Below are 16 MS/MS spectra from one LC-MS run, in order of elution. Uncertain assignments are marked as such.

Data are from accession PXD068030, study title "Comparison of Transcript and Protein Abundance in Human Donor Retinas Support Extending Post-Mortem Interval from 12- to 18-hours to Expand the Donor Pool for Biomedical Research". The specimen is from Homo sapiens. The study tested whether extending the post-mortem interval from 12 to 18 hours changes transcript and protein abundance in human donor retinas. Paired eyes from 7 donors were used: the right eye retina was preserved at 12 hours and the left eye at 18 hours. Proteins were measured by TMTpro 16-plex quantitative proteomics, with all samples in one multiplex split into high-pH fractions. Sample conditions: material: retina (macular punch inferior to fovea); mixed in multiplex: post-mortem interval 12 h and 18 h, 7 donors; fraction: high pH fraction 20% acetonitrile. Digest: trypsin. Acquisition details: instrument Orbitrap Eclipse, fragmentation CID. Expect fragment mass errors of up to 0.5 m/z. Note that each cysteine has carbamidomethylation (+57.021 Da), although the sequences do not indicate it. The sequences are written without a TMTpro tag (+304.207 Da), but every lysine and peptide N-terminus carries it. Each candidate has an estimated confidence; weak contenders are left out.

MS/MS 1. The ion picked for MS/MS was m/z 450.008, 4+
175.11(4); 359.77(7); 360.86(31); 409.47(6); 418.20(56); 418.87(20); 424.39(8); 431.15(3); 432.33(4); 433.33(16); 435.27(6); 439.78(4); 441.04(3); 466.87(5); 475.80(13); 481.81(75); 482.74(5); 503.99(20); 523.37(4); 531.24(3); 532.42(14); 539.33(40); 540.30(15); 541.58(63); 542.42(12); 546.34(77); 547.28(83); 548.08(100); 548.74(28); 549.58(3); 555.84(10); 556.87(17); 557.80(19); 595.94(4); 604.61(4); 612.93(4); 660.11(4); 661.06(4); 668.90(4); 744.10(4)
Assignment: RQEEN(+0.98)DKLR (very high)
Elemental formula: C63[13C]14H131N19[15N]4O25; Intensity explained: 34%; Cleavages seen: 7 of 8; Source protein: Spectrin alpha chain, non-erythrocytic 1 (SPTAN1, Q13813); Measured neutral mass: 1796.003 Da; Residues whose order the peaks leave open: Q2-E3
Labelled peaks: 481.81: b5++, 418.20: y4++, 539.33: b6++, 360.86: y6+++ or y3++, 503.99: b7+++, 433.33: a1, 475.80: y5++, 424.39: b4++, 359.77: b3++, 668.90: y8++, 175.11: y1

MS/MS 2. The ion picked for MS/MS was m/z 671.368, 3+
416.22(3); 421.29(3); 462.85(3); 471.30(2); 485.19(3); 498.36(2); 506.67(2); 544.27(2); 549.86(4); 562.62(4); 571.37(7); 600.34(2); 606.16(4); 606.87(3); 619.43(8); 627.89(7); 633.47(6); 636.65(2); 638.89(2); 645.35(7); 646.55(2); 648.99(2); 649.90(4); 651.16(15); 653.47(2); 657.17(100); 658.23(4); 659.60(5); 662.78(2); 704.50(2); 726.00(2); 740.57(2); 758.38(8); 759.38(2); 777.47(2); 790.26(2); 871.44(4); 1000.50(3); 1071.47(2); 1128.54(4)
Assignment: AR(+0.98)VDHGAEIITQSPGR (moderate)
Measured neutral mass: 2011.082 Da
Labelled peaks: 758.38: y7, 627.89: b9++, 645.35: y6, 571.37: b8++, 633.47: y12++, 871.44: y8, 1128.54: y11, 1000.50: y9, 416.22: y4, 759.38: y7 isotope, 471.30: b6++, 544.27: y5, 646.55: y6 isotope, 1071.47: y10

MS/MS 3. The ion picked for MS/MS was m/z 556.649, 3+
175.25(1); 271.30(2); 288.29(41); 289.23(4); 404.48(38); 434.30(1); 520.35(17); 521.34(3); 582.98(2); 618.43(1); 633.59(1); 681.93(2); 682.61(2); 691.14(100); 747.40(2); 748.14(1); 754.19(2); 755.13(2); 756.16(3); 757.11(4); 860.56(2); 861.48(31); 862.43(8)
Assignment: TDLNYIAAVDLR (high)
Elemental formula: C68[13C]7H123N17[15N]2O23; Intensity explained: 52%; Cleavages seen: 1 of 11; Measured neutral mass: 1666.925 Da; Residues whose order the peaks leave open: T1-D10, L11-R12
Labelled peaks: 691.14: b10++, 288.29: y2

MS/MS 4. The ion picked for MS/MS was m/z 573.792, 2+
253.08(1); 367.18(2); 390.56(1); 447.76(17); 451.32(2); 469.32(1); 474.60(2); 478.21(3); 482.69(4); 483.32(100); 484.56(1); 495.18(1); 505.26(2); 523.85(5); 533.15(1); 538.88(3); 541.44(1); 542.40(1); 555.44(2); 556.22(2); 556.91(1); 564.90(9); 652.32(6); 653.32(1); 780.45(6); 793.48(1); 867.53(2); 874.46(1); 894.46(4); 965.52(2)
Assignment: EAFQNAY (high)
Elemental formula: C46[13C]7H76N10[15N]2O16; Intensity explained: 18%; Cleavages seen: 4 of 6; Measured neutral mass: 1145.569 Da; Residues whose order the peaks leave open: E1-F3
Labelled peaks: 564.90: prec-H2O++, 652.32: b3, 780.45: b4, 894.46: b5, 478.21: y4-NH3, 367.18: y3, 965.52: b6, 253.08: y2, 653.32: b3 isotope

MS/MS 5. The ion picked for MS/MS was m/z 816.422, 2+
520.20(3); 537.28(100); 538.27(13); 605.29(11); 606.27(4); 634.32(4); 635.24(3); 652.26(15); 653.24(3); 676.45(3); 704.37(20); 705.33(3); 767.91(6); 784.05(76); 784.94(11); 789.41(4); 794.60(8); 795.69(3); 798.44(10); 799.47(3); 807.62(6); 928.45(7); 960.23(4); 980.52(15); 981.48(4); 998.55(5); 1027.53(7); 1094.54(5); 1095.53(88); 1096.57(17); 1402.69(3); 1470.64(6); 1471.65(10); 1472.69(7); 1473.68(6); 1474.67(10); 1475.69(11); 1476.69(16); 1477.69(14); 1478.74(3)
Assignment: GNEVLYN(+0.98)GFTGR (moderate)
Measured neutral mass: 1630.829 Da
Labelled peaks: 537.28: y5, 1095.53: b7, 704.37: b4, 1096.57: b7 isotope, 652.26: y6, 980.52: b6, 538.27: y5 isotope, 605.29: b3, 928.45: y8, 1027.53: y9, 807.62: prec-H2O++, 606.27: b3 isotope, 634.32: y6-H2O, 789.41: a5, 981.48: b6 isotope, 676.45: a4, 653.24: y6 isotope, 705.33: b4 isotope, 520.20: y5-NH3

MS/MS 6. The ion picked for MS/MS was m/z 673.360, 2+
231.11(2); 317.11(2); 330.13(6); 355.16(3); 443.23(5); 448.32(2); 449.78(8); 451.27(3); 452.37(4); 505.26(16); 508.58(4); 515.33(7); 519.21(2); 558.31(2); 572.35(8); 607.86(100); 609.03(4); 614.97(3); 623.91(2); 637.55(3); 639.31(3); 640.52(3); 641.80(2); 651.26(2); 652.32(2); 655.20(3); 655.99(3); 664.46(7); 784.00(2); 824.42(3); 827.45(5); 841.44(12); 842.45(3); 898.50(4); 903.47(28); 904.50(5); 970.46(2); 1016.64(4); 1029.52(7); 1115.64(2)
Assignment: AEPPQAMNAL (very high)
Elemental formula: C52[13C]7H97N13[15N]2O18S; Intensity explained: 21%; Cleavages seen: 4 of 9; Source protein: Interleukin enhancer-binding factor 3 (ILF3, Q12906); Measured neutral mass: 1344.705 Da; Residues whose order the peaks leave open: A1-E2, P3-Q5, N8-L10
Labelled peaks: 505.26: b2, 841.44: y8, 1029.52: b7, 664.46: prec-H2O++, 827.45: b5, 898.50: b6, 824.42: y8-NH3, 842.45: y8 isotope, 317.11: y3

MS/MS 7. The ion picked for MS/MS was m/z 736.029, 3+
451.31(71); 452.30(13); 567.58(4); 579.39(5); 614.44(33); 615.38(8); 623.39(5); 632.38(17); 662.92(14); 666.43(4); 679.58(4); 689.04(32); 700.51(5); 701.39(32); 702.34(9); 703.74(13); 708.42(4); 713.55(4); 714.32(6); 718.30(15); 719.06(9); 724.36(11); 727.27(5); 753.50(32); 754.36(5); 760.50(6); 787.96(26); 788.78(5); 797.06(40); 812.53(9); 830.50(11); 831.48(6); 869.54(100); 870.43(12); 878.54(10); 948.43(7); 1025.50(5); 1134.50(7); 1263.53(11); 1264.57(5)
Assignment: YDYN(+0.98)SGEELESYK (high)
Elemental formula: C86[13C]14H146N16[15N]4O35; Intensity explained: 80%; Cleavages seen: 8 of 12; Source protein: Serine-threonine kinase receptor-associated protein (STRAP, Q9Y3F4); Measured neutral mass: 2205.065 Da; Residues whose order the peaks leave open: Y1-D2, Y3-S5, G6-E7
Labelled peaks: 869.54: b12-H2O++, 451.31: y1, 797.06: b11++, 614.44: y2, 689.04: b9++, 753.50: b10++, 701.39: y3, 787.96: b11-H2O++, 632.38: b8++, 718.30: a3, 452.30: y1 isotope, 830.50: y4, 1263.53: b8, 878.54: b12++, 812.53: y11++, 702.34: y3 isotope, 615.38: y2 isotope, 948.43: b5, 1134.50: b7, 831.48: y4 isotope, 623.39: b8-H2O++, 1264.57: b8 isotope

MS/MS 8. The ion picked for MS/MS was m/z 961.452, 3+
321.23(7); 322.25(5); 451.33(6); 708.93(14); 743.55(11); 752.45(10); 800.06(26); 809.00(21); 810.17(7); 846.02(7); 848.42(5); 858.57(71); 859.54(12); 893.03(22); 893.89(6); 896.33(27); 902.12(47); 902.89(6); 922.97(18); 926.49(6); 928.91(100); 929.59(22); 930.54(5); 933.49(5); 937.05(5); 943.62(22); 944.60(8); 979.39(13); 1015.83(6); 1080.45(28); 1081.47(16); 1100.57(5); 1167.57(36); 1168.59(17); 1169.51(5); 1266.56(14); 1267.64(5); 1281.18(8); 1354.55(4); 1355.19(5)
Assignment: MHTAAGDEGGGQSLVSPGSCLEDFR (high)
Elemental formula: C113[13C]7H189N33[15N]2O43S2; Intensity explained: 57%; Cleavages seen: 8 of 24; Source protein: Collagen alpha-2(IV) chain (COL4A2, P08572); Measured neutral mass: 2881.334 Da; Residues whose order the peaks leave open: M1-Q12, P17-G18, S19-D23
Labelled peaks: 858.57: b15++, 902.12: b16++, 1167.57: y10, 1080.45: y9, 800.06: b14-H2O++, 893.03: b16-H2O++, 809.00: b14++, 1168.59: y10 isotope, 1081.47: y9 isotope, 708.93: b12++, 1266.56: y11, 979.39: b18++, 743.55: b13-H2O++, 752.45: b13++, 1281.18: b23++, 846.02: y16-H2O++, 926.49: y7, 1267.64: y11 isotope, 1354.55: b24++

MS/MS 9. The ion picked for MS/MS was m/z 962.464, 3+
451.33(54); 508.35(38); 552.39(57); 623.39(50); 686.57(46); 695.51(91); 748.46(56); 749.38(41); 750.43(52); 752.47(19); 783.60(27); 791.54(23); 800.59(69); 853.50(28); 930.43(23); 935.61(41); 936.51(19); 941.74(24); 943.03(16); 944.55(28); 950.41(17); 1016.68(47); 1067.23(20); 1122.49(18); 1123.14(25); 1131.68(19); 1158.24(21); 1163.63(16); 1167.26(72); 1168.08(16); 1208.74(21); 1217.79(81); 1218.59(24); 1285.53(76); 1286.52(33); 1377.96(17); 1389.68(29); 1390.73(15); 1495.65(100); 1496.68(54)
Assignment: TEDTDCDGSPLPEYFTEATK picked at isotope +1 (very high)
Elemental formula: C112[13C]14H192N24[15N]4O46S; Intensity explained: 73%; Cleavages seen: 10 of 19; Source protein: Tyrosine-protein phosphatase non-receptor type 13 (PTPN13, Q12923); Measured neutral mass: 2884.370 Da (M+1 peak); Residues whose order the peaks leave open: T1-C6, D7-S9, P10-L11, P12-E13
Labelled peaks: 1495.65: b11, 695.51: y9++, 1217.79: b19++, 1285.53: b9, 1167.26: b18++, 800.59: y11++, 552.39: y2, 748.46: b11++, 1496.68: b11 isotope, 451.33: y1, 623.39: y3, 1016.68: b15++, 1286.52: b9 isotope, 1389.68: y9, 853.50: y5, 791.54: y11-H2O++, 930.43: y14++, 1158.24: b18-H2O++, 1208.74: b19-H2O++, 1067.23: b16++, 752.47: y4, 1131.68: b17++, 1122.49: b17-H2O++, 1163.63: y7, 943.03: b14++, 1390.73: y9 isotope

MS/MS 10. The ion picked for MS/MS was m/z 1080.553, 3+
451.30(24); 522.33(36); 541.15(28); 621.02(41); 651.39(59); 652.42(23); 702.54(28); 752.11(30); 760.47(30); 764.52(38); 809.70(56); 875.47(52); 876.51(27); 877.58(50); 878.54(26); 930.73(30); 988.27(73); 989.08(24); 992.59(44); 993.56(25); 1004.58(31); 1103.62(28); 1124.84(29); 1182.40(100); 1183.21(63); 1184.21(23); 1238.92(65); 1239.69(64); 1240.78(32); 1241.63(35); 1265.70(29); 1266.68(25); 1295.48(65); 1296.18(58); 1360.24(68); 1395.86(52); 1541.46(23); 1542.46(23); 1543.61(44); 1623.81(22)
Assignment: EGLGVN(+0.98)EVHYVDNQDCIDLIEAK (very high)
Elemental formula: C128[13C]14H225N31[15N]4O48S; Intensity explained: 66%; Cleavages seen: 16 of 22; Source protein: Unconventional myosin-VI (MYO6, Q9UM54); Measured neutral mass: 3238.637 Da; Residues whose order the peaks leave open: E1-V5, N13-Q14, C16-I17
Labelled peaks: 1182.40: b18++, 988.27: b15++, 1238.92: b19++, 1295.48: b20++, 651.39: y3, 809.70: b12++, 875.47: b6, 877.58: y5, 992.59: y6, 621.02: b9++, 764.52: y4, 522.33: y2, 1004.58: b7, 930.73: b14++, 760.47: b5, 752.11: b11++, 1124.84: b17++, 1265.70: y8, 1103.62: b8, 702.54: b10++, 876.51: b6 isotope, 878.54: y5 isotope, 993.56: y6 isotope, 1266.68: y8 isotope, 451.30: y1, 652.42: y3 isotope

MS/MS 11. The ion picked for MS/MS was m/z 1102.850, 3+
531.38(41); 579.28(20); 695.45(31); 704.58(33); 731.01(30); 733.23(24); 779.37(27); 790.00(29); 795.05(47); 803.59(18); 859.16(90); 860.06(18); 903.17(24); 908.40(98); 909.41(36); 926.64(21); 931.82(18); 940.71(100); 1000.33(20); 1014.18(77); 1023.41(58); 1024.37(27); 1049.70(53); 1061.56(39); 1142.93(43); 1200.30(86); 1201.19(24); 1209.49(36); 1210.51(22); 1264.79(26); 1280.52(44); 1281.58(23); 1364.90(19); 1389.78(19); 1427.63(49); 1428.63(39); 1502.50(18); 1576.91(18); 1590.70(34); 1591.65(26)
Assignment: RQDLEDSLQAQQYFADAN(+0.98)EAESWMR (very high)
Elemental formula: C135[13C]7H213N37[15N]2O50S; Intensity explained: 84%; Cleavages seen: 12 of 24; Source protein: Spectrin alpha chain, non-erythrocytic 1 (SPTAN1, Q13813); Measured neutral mass: 3305.528 Da; Residues whose order the peaks leave open: R1-D6, S7-Q9, D16-A17, A20-E21, S22-R25
Labelled peaks: 940.71: b13++, 908.40: y7, 859.16: b12++, 1200.30: b18++, 1014.18: b14++, 1023.41: y8, 1049.70: b15++, 1427.63: y12, 795.05: b11++, 1280.52: y11, 1142.93: b17++, 531.38: b6++, 1061.56: b6, 1428.63: y12 isotope, 909.41: y7 isotope, 1209.49: y10, 1590.70: y13, 695.45: b9++, 731.01: b10++, 779.37: y6, 1024.37: y8 isotope, 1264.79: b19++, 1591.65: y13 isotope, 1281.58: y11 isotope, 1210.51: y10 isotope, 579.28: y4, 1364.90: b21++, 1389.78: b9, 931.82: b13-H2O++ or b13-NH3++

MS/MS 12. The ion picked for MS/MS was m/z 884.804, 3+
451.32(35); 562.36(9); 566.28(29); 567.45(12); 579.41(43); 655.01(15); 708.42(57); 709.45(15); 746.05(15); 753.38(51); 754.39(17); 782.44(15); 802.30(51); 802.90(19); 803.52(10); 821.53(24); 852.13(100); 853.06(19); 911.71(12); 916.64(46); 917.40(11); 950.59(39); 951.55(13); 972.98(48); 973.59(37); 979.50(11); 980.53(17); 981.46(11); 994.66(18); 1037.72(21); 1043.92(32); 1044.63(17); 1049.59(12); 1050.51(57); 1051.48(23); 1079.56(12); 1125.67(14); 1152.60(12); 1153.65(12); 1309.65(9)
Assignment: STMEPEAPDLDLVEIEQK (very high)
Elemental formula: C103[13C]14H192N22[15N]4O40S; Intensity explained: 66%; Cleavages seen: 9 of 17; Source protein: Sorting nexin-9 (SNX9, Q9Y5X1); Measured neutral mass: 2651.390 Da; Residues whose order the peaks leave open: S1-E6, P8-D11
Labelled peaks: 852.13: b13++, 708.42: y3, 1050.51: b7, 802.30: b12++ or y11++, 753.38: b4 or y10++, 972.98: b15++, 916.64: b14++, 579.41: y2, 950.59: y5, 451.32: y1, 821.53: y4, 1051.48: b7 isotope, 1037.72: b16++, 746.05: b11++, 709.45: y3 isotope, 951.55: y5 isotope, 1049.59: y6, 979.50: b6, 562.36: y2-NH3

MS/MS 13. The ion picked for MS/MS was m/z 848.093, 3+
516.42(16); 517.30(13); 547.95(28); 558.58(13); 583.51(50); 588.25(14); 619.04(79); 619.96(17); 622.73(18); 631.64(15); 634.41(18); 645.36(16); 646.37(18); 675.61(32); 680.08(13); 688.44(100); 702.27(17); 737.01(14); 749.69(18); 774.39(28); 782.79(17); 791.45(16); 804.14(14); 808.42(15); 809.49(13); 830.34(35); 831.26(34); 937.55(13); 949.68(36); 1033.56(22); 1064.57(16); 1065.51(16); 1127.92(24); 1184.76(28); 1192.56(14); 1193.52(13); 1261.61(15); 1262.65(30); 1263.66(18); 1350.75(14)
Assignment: DSCVQEAAALQQQYEDILR picked at isotope +1 (high)
Elemental formula: C101[13C]7H174N28[15N]2O38S; Intensity explained: 31%; Cleavages seen: 8 of 18; Source protein: Nesprin-1 (SYNE1, Q8NF91); Measured neutral mass: 2541.257 Da (M+1 peak); Residues whose order the peaks leave open: D1-A8, D16-I17, L18-R19
Labelled peaks: 619.04: b9++, 583.51: b8++, 675.61: b10++, 1127.92: b17++, 516.42: y4, 1064.57: y8, 791.45: y6-NH3, 645.36: y5, 808.42: y6, 1192.56: y9, 680.08: y11-H2O++

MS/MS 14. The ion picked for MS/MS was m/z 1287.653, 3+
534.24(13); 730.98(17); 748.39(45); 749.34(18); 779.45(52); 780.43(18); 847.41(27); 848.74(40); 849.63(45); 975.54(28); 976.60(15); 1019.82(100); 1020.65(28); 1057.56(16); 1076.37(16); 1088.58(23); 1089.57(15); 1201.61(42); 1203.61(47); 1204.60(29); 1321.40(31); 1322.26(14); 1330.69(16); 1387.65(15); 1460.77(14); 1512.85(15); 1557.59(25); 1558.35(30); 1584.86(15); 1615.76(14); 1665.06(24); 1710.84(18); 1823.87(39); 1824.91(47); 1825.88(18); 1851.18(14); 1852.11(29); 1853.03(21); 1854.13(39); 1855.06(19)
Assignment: NDVDVQIDQESYLPEDIAGGVEIYN(+0.98)GDRK (low)
Measured neutral mass: 3859.937 Da
Labelled peaks: 1019.82: y16++, 779.45: y4, 1203.61: b8 or b19++, 1824.91: b13 isotope, 748.39: b4, 1201.61: y19++, 1823.87: b13, 975.54: b6, 847.41: b5, 1557.59: y25++, 1088.58: b7, 1710.84: b12, 780.43: y4 isotope, 749.34: b4 isotope, 730.98: b10++, 1076.37: y17++, 1057.56: y6, 1512.85: y11, 1089.57: b7 isotope, 976.60: b6 isotope, 1387.65: y22++, 1460.77: b10, 534.24: b2

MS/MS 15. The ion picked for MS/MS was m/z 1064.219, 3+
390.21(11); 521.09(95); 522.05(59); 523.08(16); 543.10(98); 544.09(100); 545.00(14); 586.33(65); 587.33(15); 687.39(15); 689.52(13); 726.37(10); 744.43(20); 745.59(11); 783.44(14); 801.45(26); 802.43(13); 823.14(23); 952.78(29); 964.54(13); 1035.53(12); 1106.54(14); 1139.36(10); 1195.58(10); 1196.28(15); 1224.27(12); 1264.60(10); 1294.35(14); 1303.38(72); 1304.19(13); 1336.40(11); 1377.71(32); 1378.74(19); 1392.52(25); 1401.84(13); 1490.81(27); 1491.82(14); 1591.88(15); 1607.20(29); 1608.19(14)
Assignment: STQDEVAASAILTAQLDEELGGTPVQSR (high)
Elemental formula: C128[13C]7H225N35[15N]2O51; Intensity explained: 54%; Cleavages seen: 14 of 27; Source protein: Gelsolin (GSN, P06396); Measured neutral mass: 3189.635 Da; Residues whose order the peaks leave open: S1-V6, S9-A10, A14-L16, D17-E19, P24-V25, Q26-R28
Labelled peaks: 1303.38: b23++, 586.33: y5, 1377.71: b11, 952.78: b16++, 1490.81: b12, 801.45: y8, 1392.52: b25-H2O++, 823.14: b14-H2O++, 744.43: y7, 1378.74: b11 isotope, 687.39: y6, 1591.88: b13, 587.33: y5 isotope, 1294.35: b23-H2O++, 1106.54: b8, 783.44: y8-H2O, 1491.82: b12 isotope, 689.52: b11++, 802.43: y8 isotope, 964.54: b6, 1224.27: b21++, 1035.53: b7, 390.21: y3, 745.59: y7 isotope, 726.37: y7-H2O, 1264.60: b10, 1139.36: b19++, 1195.58: b20++

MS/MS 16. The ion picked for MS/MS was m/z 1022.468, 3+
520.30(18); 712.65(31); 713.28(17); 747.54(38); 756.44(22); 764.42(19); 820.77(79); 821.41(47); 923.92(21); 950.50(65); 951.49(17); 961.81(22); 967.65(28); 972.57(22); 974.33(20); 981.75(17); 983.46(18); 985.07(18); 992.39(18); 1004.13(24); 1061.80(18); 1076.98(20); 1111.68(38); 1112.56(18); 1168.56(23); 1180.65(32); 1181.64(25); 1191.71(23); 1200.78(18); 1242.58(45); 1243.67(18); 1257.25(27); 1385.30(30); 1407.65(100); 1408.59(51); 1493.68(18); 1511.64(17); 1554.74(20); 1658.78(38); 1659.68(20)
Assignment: TNPFGETEDESFPEAEDSLLQQMF (high)
Elemental formula: C128[13C]7H198N28[15N]2O49S; Intensity explained: 57%; Cleavages seen: 10 of 23; Source protein: DCC-interacting protein 13-beta (APPL2, Q8NEU8); Measured neutral mass: 3064.382 Da; Residues whose order the peaks leave open: T1-N2, P3-F4, T7-E8, D9-S11, P13-L19, M23-F24
Labelled peaks: 1407.65: y12, 820.77: b12-H2O++, 950.50: b6, 1408.59: y12 isotope, 821.41: b5, 1658.78: b12, 1180.65: b8, 1385.30: b22++, 1257.25: b20++, 1191.71: b19-H2O++, 756.44: b11++, 1554.74: y13, 1659.68: b12 isotope, 764.42: b4, 1493.68: b11-H2O, 1200.78: b19++, 520.30: b2, 951.49: b6 isotope, 1511.64: b11